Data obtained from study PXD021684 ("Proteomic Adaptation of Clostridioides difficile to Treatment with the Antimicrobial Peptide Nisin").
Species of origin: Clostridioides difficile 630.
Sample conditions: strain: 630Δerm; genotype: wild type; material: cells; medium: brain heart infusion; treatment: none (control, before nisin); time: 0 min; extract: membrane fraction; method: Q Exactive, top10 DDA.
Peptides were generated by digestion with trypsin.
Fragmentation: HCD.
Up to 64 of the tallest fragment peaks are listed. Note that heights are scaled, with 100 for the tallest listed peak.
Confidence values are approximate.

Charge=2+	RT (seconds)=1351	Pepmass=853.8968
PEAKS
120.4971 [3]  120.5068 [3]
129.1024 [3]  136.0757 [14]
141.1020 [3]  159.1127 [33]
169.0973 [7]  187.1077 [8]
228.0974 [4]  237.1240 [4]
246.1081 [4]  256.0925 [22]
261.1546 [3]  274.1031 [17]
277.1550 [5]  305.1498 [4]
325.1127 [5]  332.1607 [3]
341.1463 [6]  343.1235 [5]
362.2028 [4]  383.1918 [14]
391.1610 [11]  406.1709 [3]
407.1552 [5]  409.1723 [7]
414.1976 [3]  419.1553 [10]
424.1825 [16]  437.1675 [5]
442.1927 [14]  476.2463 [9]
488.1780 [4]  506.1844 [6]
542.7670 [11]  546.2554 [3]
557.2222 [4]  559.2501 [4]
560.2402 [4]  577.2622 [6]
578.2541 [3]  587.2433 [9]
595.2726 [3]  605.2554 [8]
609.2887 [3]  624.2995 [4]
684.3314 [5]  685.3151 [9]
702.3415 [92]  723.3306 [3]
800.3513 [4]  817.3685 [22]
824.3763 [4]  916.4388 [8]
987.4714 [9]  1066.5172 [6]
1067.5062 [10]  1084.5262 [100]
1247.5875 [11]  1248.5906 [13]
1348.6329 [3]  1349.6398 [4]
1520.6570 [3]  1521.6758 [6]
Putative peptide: SVN(+0.98)GTYPAVDPENTNK [0.98]
Modified residues: deamidation on N3
Elemental formula: C72H111N19O29
Calculated monoisotopic mass: 1705.7795 Da
Matched intensity: 75%
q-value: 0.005
From protein: Flagellar biosynthesis protein FlhA (flhA, Q18CZ8)
Position in protein: 604-619
Measured neutral mass: 1705.779 Da
Residues whose order the peaks leave open: S1-V2, N3-G4, P11-E12, N15-K16
What each peak is: 1084.5262: y10 | 702.3415: y6 | 159.1127: a2 | 817.3685: y7 | 256.0925: int. N(+0.98)GT-H2O | 274.1031: int. N(+0.98)GT | 442.1927: b5-H2O | 383.1918: int. PAVD | 136.0757: imm Y | 1248.5906: y11 iso1 | 1247.5875: y11 | 542.7670: y10²⁺ | 1067.5062: y10-NH3 | 685.3151: y6-NH3 | 476.2463: y4 | 987.4714: y9 | 187.1077: b2 | 916.4388: y8 | 605.2554: b6-H2O | 169.0973: b2-H2O | 1066.5172: y10-H2O | 341.1463: b4-H2O | 437.1675: int. N(+0.98)GTY | 684.3314: y6-H2O | 362.2028: y3 | 1349.6398: y12 iso1 | 624.2995: y11²⁺ | 261.1546: y2 | 332.1607: int. YPA | 129.1024: y1-H2O | 609.2887: int. PAVDPE | 1348.6329: y12